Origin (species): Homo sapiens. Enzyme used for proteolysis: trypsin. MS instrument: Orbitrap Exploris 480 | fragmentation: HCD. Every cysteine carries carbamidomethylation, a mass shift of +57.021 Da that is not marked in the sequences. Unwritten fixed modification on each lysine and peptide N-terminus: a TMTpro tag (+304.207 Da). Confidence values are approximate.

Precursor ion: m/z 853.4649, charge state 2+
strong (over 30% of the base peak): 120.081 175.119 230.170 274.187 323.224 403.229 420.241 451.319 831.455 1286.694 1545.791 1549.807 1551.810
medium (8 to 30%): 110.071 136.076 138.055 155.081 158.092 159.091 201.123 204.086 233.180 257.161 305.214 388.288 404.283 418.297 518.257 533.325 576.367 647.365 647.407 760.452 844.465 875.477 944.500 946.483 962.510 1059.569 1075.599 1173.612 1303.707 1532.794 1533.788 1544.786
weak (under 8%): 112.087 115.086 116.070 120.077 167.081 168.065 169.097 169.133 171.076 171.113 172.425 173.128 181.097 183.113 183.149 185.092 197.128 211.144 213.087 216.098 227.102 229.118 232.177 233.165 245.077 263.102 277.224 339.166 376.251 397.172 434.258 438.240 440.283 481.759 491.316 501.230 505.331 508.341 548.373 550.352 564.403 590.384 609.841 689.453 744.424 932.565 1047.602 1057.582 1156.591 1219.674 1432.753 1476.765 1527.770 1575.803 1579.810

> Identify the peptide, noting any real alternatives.
NLDLDSIIDEVR
Estimated probability: 0.95
Could also be: none in contention

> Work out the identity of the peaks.
112.087,imm(R-NH3)
158.092,y1-NH3
175.119,y1
257.161,y2-NH3
274.187,y2
305.214,tag ion
403.229,y3
501.230,y4-NH3
518.257,y4
647.365,b3
744.424,y6
760.452,b4
831.455,y7
844.465,parent-H2O++
875.477,b5
944.500,b6-H2O
946.483,y8
962.510,b6
1047.602,a7
1057.582,b7-H2O
1059.569,y9
1075.599,b7
1156.591,y10-H2O
1303.707,b9
1432.753,b10